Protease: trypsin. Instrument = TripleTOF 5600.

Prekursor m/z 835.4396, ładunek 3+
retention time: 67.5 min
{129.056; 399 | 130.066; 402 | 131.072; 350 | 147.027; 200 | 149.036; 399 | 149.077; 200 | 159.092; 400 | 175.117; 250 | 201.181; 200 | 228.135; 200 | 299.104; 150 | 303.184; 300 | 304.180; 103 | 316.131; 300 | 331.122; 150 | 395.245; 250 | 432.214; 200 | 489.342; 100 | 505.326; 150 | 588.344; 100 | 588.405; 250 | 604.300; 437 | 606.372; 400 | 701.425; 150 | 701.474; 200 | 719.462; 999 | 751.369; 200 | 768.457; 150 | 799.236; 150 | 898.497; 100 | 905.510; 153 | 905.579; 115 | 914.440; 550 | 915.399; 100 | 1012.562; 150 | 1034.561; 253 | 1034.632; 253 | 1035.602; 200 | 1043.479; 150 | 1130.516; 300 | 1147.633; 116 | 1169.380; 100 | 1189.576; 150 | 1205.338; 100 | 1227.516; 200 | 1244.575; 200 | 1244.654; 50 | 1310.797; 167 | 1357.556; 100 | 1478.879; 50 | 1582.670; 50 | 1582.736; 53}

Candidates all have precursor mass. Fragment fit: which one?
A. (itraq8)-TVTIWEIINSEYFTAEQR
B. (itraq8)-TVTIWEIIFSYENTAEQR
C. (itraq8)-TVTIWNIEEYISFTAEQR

A. The b and y ion matches total 11 for A, 7 for B and 7 for C.

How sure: 99%
Peak assignments:
- y1, 175.117
- y3, 432.214
- y5, 604.300
- y6, 751.369
- y7, 914.440
- y8, 1043.479
- y9, 1130.516
- y10, 1244.575
- b2, 505.326
- b3, 606.372
- b4, 719.462
- y10-17, 1227.516
- y13-17, 1582.736
- internal NSE, 331.122
- Imm-W, 159.092